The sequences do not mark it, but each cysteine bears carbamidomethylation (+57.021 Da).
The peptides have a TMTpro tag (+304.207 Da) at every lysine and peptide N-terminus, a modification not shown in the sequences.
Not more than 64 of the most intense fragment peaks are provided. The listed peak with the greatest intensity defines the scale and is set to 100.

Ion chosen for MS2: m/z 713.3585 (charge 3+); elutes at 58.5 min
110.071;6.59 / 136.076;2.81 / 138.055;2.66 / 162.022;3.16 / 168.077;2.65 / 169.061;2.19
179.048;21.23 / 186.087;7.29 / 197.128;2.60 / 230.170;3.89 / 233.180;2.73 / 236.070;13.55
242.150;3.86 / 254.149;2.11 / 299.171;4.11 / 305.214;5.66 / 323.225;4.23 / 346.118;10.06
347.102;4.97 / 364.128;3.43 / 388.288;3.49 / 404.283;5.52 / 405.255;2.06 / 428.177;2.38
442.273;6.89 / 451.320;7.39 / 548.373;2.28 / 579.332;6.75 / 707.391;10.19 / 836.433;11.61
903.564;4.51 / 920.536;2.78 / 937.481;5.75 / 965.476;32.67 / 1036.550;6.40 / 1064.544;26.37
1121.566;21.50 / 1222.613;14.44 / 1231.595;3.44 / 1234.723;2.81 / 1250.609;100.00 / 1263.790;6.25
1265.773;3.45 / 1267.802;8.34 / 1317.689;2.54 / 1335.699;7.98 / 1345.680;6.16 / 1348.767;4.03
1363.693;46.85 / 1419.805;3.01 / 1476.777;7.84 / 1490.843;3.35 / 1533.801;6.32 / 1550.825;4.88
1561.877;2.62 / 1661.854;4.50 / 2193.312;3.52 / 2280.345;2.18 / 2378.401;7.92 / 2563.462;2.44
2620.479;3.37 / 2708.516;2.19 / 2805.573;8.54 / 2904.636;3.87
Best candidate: HHQEEVGELLGQIQGC - near certain
Modifications: only the fixed ones; Formula: C84[13C]7H145N25[15N]2O30S; Precursor mass error: -0.5 ppm; Intensity explained: 74%; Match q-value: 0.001; Protein match: Neurofilament heavy polypeptide (Nefh, P16884); Residues: 229-244; Termini: one end was not made by the enzyme
Matched peaks:
110.071;6.59 "imm(H)" / 136.076;2.81 "?" / 138.055;2.66 "?" / 162.022;3.16 "?" / 168.077;2.65 "?" / 169.061;2.19 "?"
179.048;21.23 "y1" / 186.087;7.29 "int(GQ)" / 197.128;2.60 "?" / 230.170;3.89 "?" / 233.180;2.73 "?" / 236.070;13.55 "y2"
242.150;3.86 "int(QI)" / 254.149;2.11 "?" / 299.171;4.11 "int(LGQ)" / 305.214;5.66 "cleaved tag" / 323.225;4.23 "?" / 346.118;10.06 "y3-H2O"
347.102;4.97 "y3-NH3" / 364.128;3.43 "y3" / 388.288;3.49 "?" / 404.283;5.52 "?" / 405.255;2.06 "?" / 428.177;2.38 "?"
442.273;6.89 "b1" / 451.320;7.39 "?" / 548.373;2.28 "?" / 579.332;6.75 "b2" / 707.391;10.19 "b3" / 836.433;11.61 "b4"
903.564;4.51 "?" / 920.536;2.78 "?" / 937.481;5.75 "a5" / 965.476;32.67 "b5" / 1036.550;6.40 "a6" / 1064.544;26.37 "b6"
1121.566;21.50 "b7" / 1222.613;14.44 "a8" / 1231.595;3.44 "?" / 1234.723;2.81 "?" / 1250.609;100.00 "b8" / 1263.790;6.25 "?"
1265.773;3.45 "?" / 1267.802;8.34 "?" / 1317.689;2.54 "?" / 1335.699;7.98 "a9" / 1345.680;6.16 "b9-H2O" / 1348.767;4.03 "?"
1363.693;46.85 "b9" / 1419.805;3.01 "?" / 1476.777;7.84 "b10" / 1490.843;3.35 "?" / 1533.801;6.32 "b11" / 1550.825;4.88 "?"
1561.877;2.62 "?" / 1661.854;4.50 "b12" / 2193.312;3.52 "?" / 2280.345;2.18 "?" / 2378.401;7.92 "?" / 2563.462;2.44 "?"
2620.479;3.37 "?" / 2708.516;2.19 "?" / 2805.573;8.54 "?" / 2904.636;3.87 "?"

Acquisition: Sample species: Rattus norvegicus. Recorded for this sample: material: hippocampus; time: aged (70 weeks old at start); tmt mix: ethanol gavage and water gavage rats; fraction: 15. The proteins were cleaved with trypsin. Data acquired on Q Exactive HF.